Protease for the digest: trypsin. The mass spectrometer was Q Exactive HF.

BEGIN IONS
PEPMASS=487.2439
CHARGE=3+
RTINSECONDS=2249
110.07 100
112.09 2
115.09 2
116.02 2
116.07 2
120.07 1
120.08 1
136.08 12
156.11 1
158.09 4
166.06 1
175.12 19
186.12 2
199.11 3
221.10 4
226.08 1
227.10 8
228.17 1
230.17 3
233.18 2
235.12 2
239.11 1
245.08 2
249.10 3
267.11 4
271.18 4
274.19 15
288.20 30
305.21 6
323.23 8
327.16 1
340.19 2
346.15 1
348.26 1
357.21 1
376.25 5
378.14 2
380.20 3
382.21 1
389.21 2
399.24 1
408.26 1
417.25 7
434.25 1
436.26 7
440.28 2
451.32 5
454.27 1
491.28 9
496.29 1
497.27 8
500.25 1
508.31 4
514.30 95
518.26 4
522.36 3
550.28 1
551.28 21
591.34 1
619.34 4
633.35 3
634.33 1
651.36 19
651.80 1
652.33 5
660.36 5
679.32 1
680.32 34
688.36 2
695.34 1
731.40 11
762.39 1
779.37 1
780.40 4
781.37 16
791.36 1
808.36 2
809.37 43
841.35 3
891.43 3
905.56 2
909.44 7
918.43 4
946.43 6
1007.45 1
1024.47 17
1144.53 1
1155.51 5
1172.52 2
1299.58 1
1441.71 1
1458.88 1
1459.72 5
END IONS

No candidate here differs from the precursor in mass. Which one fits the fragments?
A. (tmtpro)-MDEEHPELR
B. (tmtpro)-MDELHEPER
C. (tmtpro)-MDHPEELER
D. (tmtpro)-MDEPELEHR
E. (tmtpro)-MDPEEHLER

Answer: A
The counts of b and y ions that match are 14 for A, 7 for B, 6 for C, 7 for D and 6 for E.

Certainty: near certain, 99%
Ions assigned:
| m/z | ion |
|---|---|
| 110.07 | H immonium |
| 112.09 | R-NH3 immonium |
| 158.09 | y(1)-NH3 |
| 175.12 | y(1) |
| 199.11 | PE-CO internal |
| 227.10 | PE internal |
| 235.12 | HP internal |
| 239.11 | EH-CO internal |
| 245.08 | DE internal |
| 249.10 | EH-H2O internal |
| 267.11 | EH internal |
| 271.18 | y(2)-NH3 |
| 288.20 | y(2) |
| 305.21 | whole tag |
| 340.19 | PEL internal |
| 399.24 | y(3)-H2O |
| 408.26 | a(1) |
| 417.25 | y(3) |
| 436.26 | b(1) |
| 496.29 | y(4)-H2O |
| 497.27 | y(4)-NH3 |
| 514.30 | y(4) |
| 551.28 | b(2) |
| 633.35 | y(5)-H2O |
| 634.33 | y(5)-NH3 |
| 651.36 | y(5) |
| 652.33 | a(3) |
| 680.32 | b(3) |
| 762.39 | y(6)-H2O |
| 780.40 | y(6) |
| 781.37 | a(4) |
| 791.36 | b(4)-H2O |
| 809.37 | b(4) |
| 891.43 | y(7)-H2O |
| 909.44 | y(7) |
| 918.43 | a(5) |
| 946.43 | b(5) |
| 1007.45 | y(8)-NH3 |
| 1024.47 | y(8) |
| 1144.53 | a(7) |
| 1172.52 | b(7) |
| 1459.72 | precursor |